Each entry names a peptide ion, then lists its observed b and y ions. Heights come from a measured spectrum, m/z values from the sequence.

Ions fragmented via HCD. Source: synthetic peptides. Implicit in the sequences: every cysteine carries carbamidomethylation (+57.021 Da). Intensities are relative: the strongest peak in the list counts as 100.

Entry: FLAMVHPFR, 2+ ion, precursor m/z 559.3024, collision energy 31
(857.445 : 100) (y7)
(556.299 : 52) (y4)
(419.240 : 43) (y3)
(429.226 : 36) (y7++)
(261.160 : 34) (b2)
(332.197 : 30) (b3)
(655.367 : 30) (y5)
(786.408 : 28) (y6)
(485.768 : 17) (y8++)
(175.119 : 14) (y1)
(393.708 : 13) (y6++)
(278.653 : 7) (y4++)
(328.187 : 7) (y5++)
(699.365 : 3) (b6)
(463.237 : 2) (b4)

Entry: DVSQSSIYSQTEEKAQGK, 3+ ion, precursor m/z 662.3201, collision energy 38
(215.103 : 100) (b2)
(1105.548 : 82) (y10)
(890.458 : 74) (y8)
(1268.612 : 55) (y11)
(403.230 : 51) (y4)
(204.134 : 49) (y2)
(531.325 : 47) (y5)
(660.367 : 34) (y6)
(332.193 : 32) (y3)
(634.810 : 32) (y11++)
(553.278 : 31) (y10++)
(789.410 : 28) (y7)
(147.113 : 22) (y1)
(1018.516 : 18) (y9)
(778.384 : 8) (y14++)
(302.135 : 7) (b3)

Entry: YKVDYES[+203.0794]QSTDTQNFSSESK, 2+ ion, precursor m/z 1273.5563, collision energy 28
(798.363 : 100) (y7)
(1027.469 : 75) (y9)
(506.261 : 70) (b4)
(537.251 : 68) (y5)
(292.166 : 65) (b2)
(1330.576 : 51) (y12)
(234.145 : 47) (y2)
(391.234 : 42) (b3)
(450.219 : 40) (y4)
(684.320 : 37) (y6)
(1142.496 : 27) (y10)
(669.324 : 25) (b5)
(1243.544 : 25) (y11)
(363.187 : 18) (y3)
(926.421 : 17) (y8)
(1458.634 : 11) (y13)
(147.113 : 2) (y1)

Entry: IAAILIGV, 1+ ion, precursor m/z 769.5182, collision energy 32
(369.250 : 100) (b4)
(256.166 : 50) (b3)
(482.334 : 46) (b5)
(185.128 : 9) (b2)
(288.192 : 4) (y3)
(401.276 : 3) (y4)
(595.418 : 3) (b6)
(175.108 : 2) (y2)

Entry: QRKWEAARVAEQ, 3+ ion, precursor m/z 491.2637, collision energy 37
(663.357 : 100) (b11++)
(598.836 : 45) (b10++)
(744.400 : 32) (y7)
(513.783 : 31) (b8++)
(599.341 : 30) (b4)
(673.363 : 17) (y6)
(147.076 : 16) (y1)
(413.262 : 16) (b3)
(873.442 : 16) (y8)
(285.167 : 15) (b2)
(563.317 : 15) (b9++)
(728.384 : 15) (b5)
(337.185 : 8) (y6++)
(300.174 : 7) (b4++)
(672.363 : 7) (y11++)
(364.696 : 5) (b5++)
(400.214 : 4) (b6++)
(870.458 : 3) (b7)

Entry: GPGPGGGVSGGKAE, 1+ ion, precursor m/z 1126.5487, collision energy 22
(972.474 : 100) (y12)
(908.458 : 56) (b12)
(979.496 : 44) (b13)
(915.453 : 28) (y11)
(579.289 : 13) (b8)
(548.267 : 10) (y6)
(666.321 : 10) (b9)
(780.363 : 8) (b11)
(704.357 : 7) (y8)
(1069.527 : 7) (y13)
(723.342 : 6) (b10)
(761.379 : 4) (y9)
(461.235 : 3) (y5)
(647.336 : 3) (y7)
(818.400 : 3) (y10)

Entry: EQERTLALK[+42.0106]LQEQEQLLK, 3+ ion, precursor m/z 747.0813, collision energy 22
(556.309 : 100) (b9++)
(1015.542 : 59) (y8)
(887.483 : 50) (y7)
(741.402 : 47) (b12++)
(1128.626 : 47) (y9)
(1111.611 : 36) (b9)
(612.851 : 34) (b10++)
(1047.066 : 33) (b17++)
(990.523 : 32) (b16++)
(941.505 : 28) (b8)
(564.817 : 27) (y9++)
(147.113 : 25) (y1)
(758.441 : 25) (y6)
(649.869 : 19) (y10++)
(828.421 : 19) (b7)
(1224.695 : 17) (b10)
(260.197 : 16) (y2)
(676.880 : 16) (b11++)
(933.981 : 15) (b15++)
(508.275 : 14) (y8++)
(373.281 : 13) (y3)
(630.382 : 13) (y5)
(706.411 : 12) (y11++)
(501.340 : 9) (y4)
(869.952 : 9) (b14++)
(1298.731 : 9) (y10)
(757.384 : 8) (b6)
(805.431 : 8) (b13++)
(991.568 : 7) (y16++)
(471.256 : 5) (b8++)
(258.108 : 4) (b2)
(414.714 : 3) (b7++)
(1352.753 : 3) (b11)

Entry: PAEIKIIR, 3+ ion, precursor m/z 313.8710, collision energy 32
(401.287 : 100) (y3)
(175.119 : 78) (y1)
(288.203 : 75) (y2)
(298.140 : 72) (b3)
(529.382 : 67) (y4)
(169.097 : 58) (b2)
(642.466 : 31) (y5)
(321.737 : 6) (y5++)
(265.195 : 4) (y4++)
(411.224 : 4) (b4)
(421.777 : 4) (y7++)
(771.509 : 4) (y6)
(386.258 : 1) (y6++)

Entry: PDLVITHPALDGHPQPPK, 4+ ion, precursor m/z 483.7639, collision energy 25
(578.809 : 100) (y11++)
(573.990 : 52) (y16+++)
(531.279 : 50) (b15+++)
(386.208 : 48) (y11+++)
(612.332 : 48) (y17+++)
(283.668 : 45) (y5++)
(380.709 : 40) (y7++)
(566.330 : 40) (y5)
(536.295 : 37) (y15+++)
(754.404 : 37) (y14++)
(341.218 : 35) (y3)
(213.087 : 33) (b2)
(503.272 : 32) (y14+++)
(388.719 : 24) (b7++)
(697.862 : 24) (y13++)
(586.819 : 23) (b11++)
(326.171 : 20) (b3)
(456.242 : 17) (b13+++)
(803.939 : 16) (y15++)
(425.239 : 13) (b4)
(647.339 : 12) (y12++)
(683.859 : 12) (b13++)
(776.430 : 11) (b7)
(431.895 : 10) (y12+++)
(796.415 : 10) (b15++)
(639.371 : 9) (b6)
(563.630 : 8) (b16+++)
(615.330 : 8) (b12++)
(1156.611 : 8) (y11)
(465.577 : 7) (y13+++)
(530.283 : 7) (y10++)
(494.764 : 6) (y9++)
(538.324 : 6) (b5)
(147.113 : 5) (y1)
(472.764 : 5) (b9++)
(760.410 : 5) (y7)
(244.166 : 3) (y2)
(1229.652 : 3) (b12)
(352.198 : 2) (y6++)
(438.222 : 2) (y8++)
(875.437 : 2) (y8)

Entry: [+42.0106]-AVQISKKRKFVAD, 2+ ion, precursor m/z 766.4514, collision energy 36
(1078.637 : 100) (y9)
(213.123 : 95) (b2)
(341.182 : 52) (b3)
(1191.721 : 47) (y10)
(863.510 : 28) (y7)
(664.414 : 23) (b11++)
(991.605 : 20) (y8)
(735.415 : 17) (y6)
(1319.779 : 16) (y11)
(539.822 : 13) (y9++)
(699.933 : 13) (b12++)
(709.928 : 13) (y12++)
(596.364 : 12) (y10++)
(660.393 : 9) (y11++)
(205.082 : 7) (y2)
(454.266 : 7) (b4)
(579.314 : 5) (y5)
(496.306 : 4) (y8++)
(541.346 : 4) (b9++)